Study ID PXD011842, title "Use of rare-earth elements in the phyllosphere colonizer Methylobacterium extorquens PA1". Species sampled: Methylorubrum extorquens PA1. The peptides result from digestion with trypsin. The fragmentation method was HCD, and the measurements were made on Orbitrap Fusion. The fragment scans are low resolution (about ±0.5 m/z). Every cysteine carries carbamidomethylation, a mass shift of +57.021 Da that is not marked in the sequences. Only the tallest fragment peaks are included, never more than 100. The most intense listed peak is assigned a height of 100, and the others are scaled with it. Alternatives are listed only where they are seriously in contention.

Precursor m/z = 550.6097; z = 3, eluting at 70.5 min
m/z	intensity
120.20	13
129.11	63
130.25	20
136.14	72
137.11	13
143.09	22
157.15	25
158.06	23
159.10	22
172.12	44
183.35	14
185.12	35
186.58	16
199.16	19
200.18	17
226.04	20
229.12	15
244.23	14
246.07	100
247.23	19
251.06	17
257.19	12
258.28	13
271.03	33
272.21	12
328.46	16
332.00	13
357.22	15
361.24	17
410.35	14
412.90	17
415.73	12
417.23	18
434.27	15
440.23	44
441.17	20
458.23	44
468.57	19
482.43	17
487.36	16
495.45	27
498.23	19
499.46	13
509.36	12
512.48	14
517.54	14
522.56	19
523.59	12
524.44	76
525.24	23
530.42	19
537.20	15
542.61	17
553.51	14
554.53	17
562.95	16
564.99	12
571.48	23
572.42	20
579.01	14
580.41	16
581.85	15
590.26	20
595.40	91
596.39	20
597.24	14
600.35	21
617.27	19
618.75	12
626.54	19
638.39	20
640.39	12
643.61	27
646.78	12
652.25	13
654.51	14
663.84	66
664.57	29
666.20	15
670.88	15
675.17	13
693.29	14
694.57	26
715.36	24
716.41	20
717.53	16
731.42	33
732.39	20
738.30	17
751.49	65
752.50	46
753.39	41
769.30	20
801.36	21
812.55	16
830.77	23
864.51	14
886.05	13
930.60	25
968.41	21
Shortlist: {"NAAETLDALGVAYDAR": 0.99}
Mods: none
Elemental formula: C70H112N20O26
Monoisotopic mass: 1648.8057 Da
Mass error: +1.0 ppm
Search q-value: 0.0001
Source protein: N5-carboxyaminoimidazole ribonucleotide mutase (purE, A0A2N9AT94)
Species: Methylorubrum extorquens
Neutral mass: 1648.807 Da
Residues the ladder does not order: N1-A3, E4-T5, A15-R16
Assignments: 136.14 is Imm-Y, 246.07 is y2+, 257.19 is b3+, 361.24 is y3+, 468.57 is y9++, 487.36 is b5+, 524.44 is y4+, 525.24 is y4+ 13C, 595.40 is y5+, 596.39 is y5+ 13C, 600.35 is b6+, 694.57 is y6+, 715.36 is b7+, 751.49 is y7+, 864.51 is y8+